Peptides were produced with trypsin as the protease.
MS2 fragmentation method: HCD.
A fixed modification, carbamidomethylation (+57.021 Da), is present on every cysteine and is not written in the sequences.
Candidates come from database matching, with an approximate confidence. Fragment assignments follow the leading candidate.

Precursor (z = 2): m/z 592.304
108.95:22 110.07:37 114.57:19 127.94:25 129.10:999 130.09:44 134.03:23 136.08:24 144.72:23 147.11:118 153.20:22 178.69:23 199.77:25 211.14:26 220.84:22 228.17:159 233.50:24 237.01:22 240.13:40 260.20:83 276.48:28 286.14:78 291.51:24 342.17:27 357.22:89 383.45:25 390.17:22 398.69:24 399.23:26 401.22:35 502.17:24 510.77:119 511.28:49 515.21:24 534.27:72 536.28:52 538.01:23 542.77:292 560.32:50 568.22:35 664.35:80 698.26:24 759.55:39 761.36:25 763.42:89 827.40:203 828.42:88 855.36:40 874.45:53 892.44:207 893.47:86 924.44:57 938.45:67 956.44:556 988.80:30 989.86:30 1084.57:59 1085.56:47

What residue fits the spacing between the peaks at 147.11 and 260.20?
The step is 113.09; leucine or isoleucine (L/I) has residue mass 113.08 and matches it.

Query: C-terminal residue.
It is lysine (K).

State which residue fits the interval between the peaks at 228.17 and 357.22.
That is a gap of 129.05, so it matches glutamate (E) (residue mass 129.04).

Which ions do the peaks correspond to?
- y1 +K, 147.11
- y2 +L, 260.20
- y4 +M(+15.99)E, 536.28
- y6 +YQ, 827.40
- y7 +E, 956.44
- y8++ +K, 542.77
- b2 +VK, 228.17
- b3 +E, 357.22
- y1-H2O, 129.10
- y1-NH3, 130.09
- y7-CH4SO, 892.44
- y8-CH4SO++, 510.77
- b2-NH3, 211.14
- int. M(+15.99)EL, 390.17
- Imm-Y, 136.08

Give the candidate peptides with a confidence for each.
VKEYQM(+15.99)ELK
Confidence: 0.99
Also possible: none close

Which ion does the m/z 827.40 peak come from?
The m/z 827.40 peak is y6, meaning the last 6 residues (YQMELK), charge 1+.

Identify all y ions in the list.
y1, y2, y4, y6, y7 and y8.